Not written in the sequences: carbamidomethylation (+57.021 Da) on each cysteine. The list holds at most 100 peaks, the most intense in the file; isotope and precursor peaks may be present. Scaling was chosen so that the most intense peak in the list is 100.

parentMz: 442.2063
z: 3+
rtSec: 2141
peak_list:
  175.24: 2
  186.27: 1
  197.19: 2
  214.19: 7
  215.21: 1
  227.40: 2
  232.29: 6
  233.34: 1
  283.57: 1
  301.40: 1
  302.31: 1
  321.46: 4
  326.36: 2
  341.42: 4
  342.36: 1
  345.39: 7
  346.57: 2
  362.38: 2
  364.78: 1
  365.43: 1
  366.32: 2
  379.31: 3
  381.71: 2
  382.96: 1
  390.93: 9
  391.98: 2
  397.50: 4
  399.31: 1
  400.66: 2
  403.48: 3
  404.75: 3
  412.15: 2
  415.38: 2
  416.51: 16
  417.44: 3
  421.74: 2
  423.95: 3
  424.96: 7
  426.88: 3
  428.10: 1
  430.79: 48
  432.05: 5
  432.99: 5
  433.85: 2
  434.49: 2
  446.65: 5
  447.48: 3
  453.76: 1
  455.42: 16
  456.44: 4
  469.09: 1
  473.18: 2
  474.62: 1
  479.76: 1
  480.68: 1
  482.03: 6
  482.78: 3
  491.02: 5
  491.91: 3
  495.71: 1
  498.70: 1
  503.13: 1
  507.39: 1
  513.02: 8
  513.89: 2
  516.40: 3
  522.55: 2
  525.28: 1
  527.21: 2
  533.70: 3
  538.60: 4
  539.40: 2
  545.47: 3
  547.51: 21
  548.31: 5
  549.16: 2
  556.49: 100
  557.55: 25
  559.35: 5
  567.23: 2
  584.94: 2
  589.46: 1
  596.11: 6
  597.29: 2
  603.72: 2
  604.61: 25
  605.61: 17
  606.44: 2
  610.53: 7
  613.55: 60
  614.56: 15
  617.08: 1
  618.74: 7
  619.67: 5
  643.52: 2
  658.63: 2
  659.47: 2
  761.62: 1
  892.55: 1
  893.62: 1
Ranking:
* VNSDEVGGEALGR with a sodium ion in place of a proton (+21.982 Da); the site is not settled (90%)
Measured neutral mass: 1323.597 Da
Interpreted peaks:
232.29  y2
345.39  y3
545.47  y5
659.47  y7
513.02  y10^2+
556.49  y11^2+
613.55  y12^2+
390.93  b8^2+
604.61  y12-H2O^2+
416.51  y4 or b4
455.42  y9^2+ or b9^2+
547.51  b11^2+ or y11-H2O^2+

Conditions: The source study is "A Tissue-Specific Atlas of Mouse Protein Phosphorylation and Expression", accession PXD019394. The sample derives from Mus musculus. Sample details: run type: fraction series; material: brain; extract: whole proteome, in-gel tryptic digest; fraction: 12. The protease used was trypsin. Instrument: LTQ Orbitrap; fragmentation: CID. Fragments were measured at unit resolution, so match them within 0.5 m/z.